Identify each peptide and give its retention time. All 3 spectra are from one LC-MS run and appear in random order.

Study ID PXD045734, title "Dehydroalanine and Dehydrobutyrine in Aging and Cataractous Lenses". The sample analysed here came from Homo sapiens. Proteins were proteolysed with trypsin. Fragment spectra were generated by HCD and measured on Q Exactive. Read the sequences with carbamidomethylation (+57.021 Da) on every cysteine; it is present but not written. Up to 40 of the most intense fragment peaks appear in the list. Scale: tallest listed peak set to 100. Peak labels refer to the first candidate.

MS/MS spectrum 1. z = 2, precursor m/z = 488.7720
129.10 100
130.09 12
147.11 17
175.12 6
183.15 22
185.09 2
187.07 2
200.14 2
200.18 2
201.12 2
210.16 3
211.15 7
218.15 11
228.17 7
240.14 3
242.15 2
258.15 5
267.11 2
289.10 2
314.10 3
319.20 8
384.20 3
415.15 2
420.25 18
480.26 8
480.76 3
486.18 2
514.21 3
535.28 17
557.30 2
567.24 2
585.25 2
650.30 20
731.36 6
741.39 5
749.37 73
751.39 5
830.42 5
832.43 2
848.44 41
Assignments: y1 (147.11); y2 (218.15); y3 (319.20); y4 (420.25); y5 (535.28); y6 (650.30); y7 (749.37); y8 (848.44); b2 (228.17); b5 (557.30); b8 (830.42); y1-H2O (129.10); y1-NH3 (130.09); y2-H2O (200.14); y2-NH3 (201.12); y7-H2O (731.36); b2-H2O (210.16); b2-NH3 (211.15); b7-H2O (741.39); a2 (200.18); parent-NH3^2 (480.26)
Plausible peptides:
* KVVDN(deam)TTAK, 99%
RT: 15.4 min

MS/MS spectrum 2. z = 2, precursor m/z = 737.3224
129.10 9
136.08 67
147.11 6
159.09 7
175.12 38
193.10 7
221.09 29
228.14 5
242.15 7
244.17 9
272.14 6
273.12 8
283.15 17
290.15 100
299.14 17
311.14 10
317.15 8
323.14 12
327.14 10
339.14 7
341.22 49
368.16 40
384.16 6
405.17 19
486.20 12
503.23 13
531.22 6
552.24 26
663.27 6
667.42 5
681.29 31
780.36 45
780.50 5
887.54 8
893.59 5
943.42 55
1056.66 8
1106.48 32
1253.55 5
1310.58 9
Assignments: y1 (175.12); y2 (290.15); y3 (405.17); y4 (552.24); y5 (681.29); y6 (780.36); y7 (943.42); y8 (1106.48); y9 (1253.55); y10 (1310.58); b2 (221.09); b3 (368.16); b4 (531.22); y2-H2O (272.14); y2-NH3 (273.12); y5-H2O (663.27); a2 (193.10); a4 (503.23); int FY-CO (283.15); int YY-CO (299.14); int FY (311.14); int YY (327.14); Imm-Y (136.08)
Plausible peptides:
* YGFYYVEFN(deam)DR, 99%
RT: 44.7 min

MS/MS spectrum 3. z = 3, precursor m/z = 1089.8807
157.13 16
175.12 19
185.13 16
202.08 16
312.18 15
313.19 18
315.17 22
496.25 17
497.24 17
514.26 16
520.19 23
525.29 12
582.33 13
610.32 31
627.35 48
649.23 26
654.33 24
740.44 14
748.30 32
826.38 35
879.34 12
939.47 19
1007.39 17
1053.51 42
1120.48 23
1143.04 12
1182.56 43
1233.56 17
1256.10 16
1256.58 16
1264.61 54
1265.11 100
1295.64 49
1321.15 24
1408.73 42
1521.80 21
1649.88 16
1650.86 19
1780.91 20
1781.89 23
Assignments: y1 (175.12); y2 (312.18); y4 (525.29); y5 (654.33); y7 (826.38); y8 (939.47); y9 (1053.51); y10 (1182.56); y11 (1295.64); y12 (1408.73); y13 (1521.80); y14 (1649.88); y15 (1780.91); y21^2 (1264.61); y22^2 (1321.15); b2 (185.13); b3 (313.19); b5 (514.26); b6 (627.35); b7 (740.44); y21-NH3^2 (1256.10); b5-H2O (496.25); b5-NH3 (497.24); b6-NH3 (610.32); a2 (157.13); int SN (202.08); int SNI (315.17); int PFCD (520.19); int PFCDE (649.23); int PFCDEV (748.30); y21^2 M+1 (1265.11)
Plausible peptides:
* ALQSNIIPFCDEVMQLLLENLGN(deam)ENVHR, 98%
RT: 63.6 min